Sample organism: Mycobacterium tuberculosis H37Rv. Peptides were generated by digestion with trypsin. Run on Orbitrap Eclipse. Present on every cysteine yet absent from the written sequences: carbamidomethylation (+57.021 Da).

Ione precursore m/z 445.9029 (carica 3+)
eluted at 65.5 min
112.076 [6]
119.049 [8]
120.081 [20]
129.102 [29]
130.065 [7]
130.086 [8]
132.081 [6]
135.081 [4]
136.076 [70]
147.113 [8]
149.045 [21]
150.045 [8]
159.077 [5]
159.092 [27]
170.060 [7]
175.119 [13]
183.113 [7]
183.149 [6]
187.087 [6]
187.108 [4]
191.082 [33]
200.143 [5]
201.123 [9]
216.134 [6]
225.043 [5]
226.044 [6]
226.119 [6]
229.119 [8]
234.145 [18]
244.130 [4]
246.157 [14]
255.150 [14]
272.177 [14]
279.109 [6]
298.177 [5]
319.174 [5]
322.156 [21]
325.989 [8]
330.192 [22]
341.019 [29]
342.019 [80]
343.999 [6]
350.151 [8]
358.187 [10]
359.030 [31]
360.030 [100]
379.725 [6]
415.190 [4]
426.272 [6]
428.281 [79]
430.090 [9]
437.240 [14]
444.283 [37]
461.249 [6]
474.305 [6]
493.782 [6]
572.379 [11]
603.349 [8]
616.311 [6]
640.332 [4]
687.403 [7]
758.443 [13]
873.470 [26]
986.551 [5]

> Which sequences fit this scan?
YWLDADKPISK (confidence 0.99)

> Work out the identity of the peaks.
147.113 -> y1 | 234.145 -> y2 | 444.283 -> y4 | 572.379 -> y5 | 687.403 -> y6 | 758.443 -> y7 | 379.725 -> y7^2 | 873.470 -> y8 | 437.240 -> y8^2 | 986.551 -> y9 | 493.782 -> y9^2 | 350.151 -> b2 | 129.102 -> y1-H2O | 130.086 -> y1-NH3 | 216.134 -> y2-H2O | 426.272 -> y4-H2O | 322.156 -> a2 | 298.177 -> internal PIS | 136.076 -> imm. Y | 159.092 -> imm. W

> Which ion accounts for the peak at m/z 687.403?
The annotation at m/z 687.403 is y6, which stands for the last 6 residues (DKPISK), charge 1+.